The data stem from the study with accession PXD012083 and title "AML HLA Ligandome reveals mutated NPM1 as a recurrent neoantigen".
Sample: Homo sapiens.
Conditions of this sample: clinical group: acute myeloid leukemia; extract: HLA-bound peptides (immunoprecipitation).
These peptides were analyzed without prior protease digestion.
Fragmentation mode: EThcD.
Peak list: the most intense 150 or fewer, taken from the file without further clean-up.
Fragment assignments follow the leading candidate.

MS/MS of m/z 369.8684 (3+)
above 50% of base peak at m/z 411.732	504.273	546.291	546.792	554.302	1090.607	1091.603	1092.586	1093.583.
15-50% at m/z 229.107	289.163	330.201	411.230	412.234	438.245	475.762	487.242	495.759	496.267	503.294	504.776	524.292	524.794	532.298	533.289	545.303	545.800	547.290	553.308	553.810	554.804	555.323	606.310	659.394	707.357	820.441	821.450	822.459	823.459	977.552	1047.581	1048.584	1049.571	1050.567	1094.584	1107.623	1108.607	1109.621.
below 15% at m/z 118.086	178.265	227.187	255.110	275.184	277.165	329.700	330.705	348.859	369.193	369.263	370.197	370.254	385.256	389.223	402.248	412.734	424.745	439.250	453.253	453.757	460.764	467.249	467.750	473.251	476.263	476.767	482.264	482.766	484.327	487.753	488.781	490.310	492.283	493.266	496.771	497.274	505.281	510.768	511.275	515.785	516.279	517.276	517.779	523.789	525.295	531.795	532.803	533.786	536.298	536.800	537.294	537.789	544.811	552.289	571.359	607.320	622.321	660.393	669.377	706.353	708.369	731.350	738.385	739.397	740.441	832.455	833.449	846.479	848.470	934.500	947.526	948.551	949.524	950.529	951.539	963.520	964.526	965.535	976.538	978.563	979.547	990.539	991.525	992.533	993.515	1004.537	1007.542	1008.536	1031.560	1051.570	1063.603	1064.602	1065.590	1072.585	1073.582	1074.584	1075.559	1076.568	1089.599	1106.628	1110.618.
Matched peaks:
m/z 118.086: y1 +V
m/z 606.310: z5
m/z 707.357: z6 +T
m/z 820.441: z7 +I
m/z 976.538: z8 +R
m/z 488.781: z8^2+
m/z 467.249: b7^2+
m/z 495.759: b8^2+ +G
m/z 289.163: c2 +DR
m/z 402.248: c3 +I
m/z 503.294: c4 +T
m/z 659.394: c5 +R
m/z 330.201: c5^2+
m/z 822.459: c6 +Y
m/z 411.732: c6^2+
m/z 475.762: c7^2+ +Q
m/z 1007.542: c8 +G
m/z 504.273: c8^2+
m/z 706.353: y6-NH3
m/z 607.320: z5+H
m/z 708.369: z6+H
m/z 821.450: z7+H
m/z 977.552: z8+H
m/z 255.110: b2-NH3
m/z 487.242: b8-NH3^2+
m/z 554.302: prec^2+
m/z 330.705: c5^2+ M+1
m/z 412.234: c6^2+ M+1
m/z 412.734: c6^2+ M+2
m/z 467.750: b7^2+ M+1
m/z 476.263: c7^2+ M+1
m/z 476.767: c7^2+ M+2
m/z 504.776: c8^2+ M+1
m/z 505.281: c8^2+ M+2
m/z 554.804: prec^2+ M+1
m/z 660.393: c5 M+1
m/z 823.459: c6 M+1
m/z 978.563: z8+H M+1
Sequences that fit:
- DRITRYQGV (confidence 99%)
Mods: none
Share of listed intensity explained: 32%
Cleavages seen: 8 of 8
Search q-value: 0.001
Source protein: Polyadenylate-binding protein 1 (PABPC1, P11940)
Residues: 286-294
Measured neutral mass: 1106.583 Da
Order not fixed by the main ion series: none